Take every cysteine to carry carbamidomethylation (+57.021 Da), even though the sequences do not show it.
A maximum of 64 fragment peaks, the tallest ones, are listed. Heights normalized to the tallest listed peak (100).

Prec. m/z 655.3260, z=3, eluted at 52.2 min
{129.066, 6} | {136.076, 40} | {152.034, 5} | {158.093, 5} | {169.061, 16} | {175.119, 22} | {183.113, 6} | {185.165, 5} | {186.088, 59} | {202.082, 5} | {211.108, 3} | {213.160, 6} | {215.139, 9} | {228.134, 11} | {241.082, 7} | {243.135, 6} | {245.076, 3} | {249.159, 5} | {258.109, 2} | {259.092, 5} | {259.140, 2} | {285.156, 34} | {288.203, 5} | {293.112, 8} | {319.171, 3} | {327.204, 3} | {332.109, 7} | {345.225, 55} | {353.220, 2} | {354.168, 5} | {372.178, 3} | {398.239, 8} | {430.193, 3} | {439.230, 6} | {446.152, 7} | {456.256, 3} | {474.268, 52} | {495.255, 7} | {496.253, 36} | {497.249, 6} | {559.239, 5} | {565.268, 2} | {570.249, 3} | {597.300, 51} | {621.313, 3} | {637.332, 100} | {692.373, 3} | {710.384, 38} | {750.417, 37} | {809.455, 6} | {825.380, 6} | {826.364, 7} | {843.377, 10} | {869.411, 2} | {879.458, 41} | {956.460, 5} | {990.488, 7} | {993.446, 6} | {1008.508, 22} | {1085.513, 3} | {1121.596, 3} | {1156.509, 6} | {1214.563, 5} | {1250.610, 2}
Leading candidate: GQVLNSDELQ[Deamidated]ELYEGLR
Confidence: 99%
Error: +1.4 ppm; Share of listed intensity explained: 76%; Bond coverage: 12 of 16; Protein match: Pyridoxal kinase (PDXK, O00764); Residues: 54-70; Observed mass: 1962.956 Da; Residues the ladder does not order: G1-Q2, N5-E8
Peak identities: [(175.119, "y1"), (288.203, "y2"), (345.225, "y3"), (474.268, "y4"), (637.332, "y5"), (319.171, "y5++"), (750.417, "y6"), (879.458, "y7"), (1008.508, "y8"), (1121.596, "y9"), (186.088, "b2"), (285.156, "b3"), (398.239, "b4"), (843.377, "b8"), (956.460, "b9"), (1085.513, "b10"), (1214.563, "b11"), (456.256, "y4-H2O"), (990.488, "y8-H2O"), (169.061, "b2-NH3"), (495.255, "b5-NH3"), (825.380, "b8-H2O"), (826.364, "b8-NH3"), (158.093, "a2"), (185.165, "int VL-CO"), (202.082, "int NS"), (213.160, "int VL"), (215.139, "int EL-CO"), (228.134, "int QV"), (241.082, "int Q[Deamidated]E-H2O"), (243.135, "int EL"), (245.076, "int DE"), (259.092, "int Q[Deamidated]E"), (293.112, "int YE"), (327.204, "int VLN"), (332.109, "int SDE"), (354.168, "int ELQ[Deamidated]-H2O"), (372.178, "int ELQ[Deamidated]"), (430.193, "int LNSD"), (446.152, "int NSDE"), (136.076, "Y immonium")]

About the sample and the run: The sample was obtained from Homo sapiens. The peptides result from digestion with trypsin. Note that fragmentation was by HCD.